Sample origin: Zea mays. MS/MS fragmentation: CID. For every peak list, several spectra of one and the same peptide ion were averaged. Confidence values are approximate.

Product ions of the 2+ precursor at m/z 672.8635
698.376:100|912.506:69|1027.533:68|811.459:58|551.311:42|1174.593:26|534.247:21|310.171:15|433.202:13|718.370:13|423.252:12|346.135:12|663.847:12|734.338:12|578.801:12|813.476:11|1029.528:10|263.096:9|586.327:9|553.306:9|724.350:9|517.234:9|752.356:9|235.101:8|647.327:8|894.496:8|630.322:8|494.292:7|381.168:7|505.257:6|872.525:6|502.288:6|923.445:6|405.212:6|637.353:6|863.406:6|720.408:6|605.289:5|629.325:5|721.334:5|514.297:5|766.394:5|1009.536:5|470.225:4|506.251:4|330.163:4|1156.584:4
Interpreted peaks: y2 = 310.171 | y3 = 423.252 | y4 = 494.292 | y5 = 551.311 | y6 = 698.376 | y7 = 811.459 | y8 = 912.506 | y9 = 1027.533 | y10 = 1174.593 | b4 = 433.202 | b5 = 534.247 | b6 = 647.327 | y8-18 = 894.496 | y9-18(2+) = 505.257 | y10-18 = 1156.584 | y10-18(2+) = 578.801 | b6-18 = 629.325 | a4 = 405.212 | a5 = 506.251 | prec-18(2+) = 663.847 | FD-28 internal = 235.101 | FD internal = 263.096 | DTI internal = 330.163
Sequence: GLFDTIFGALYK (prob. 99%)
Explained intensity: 74%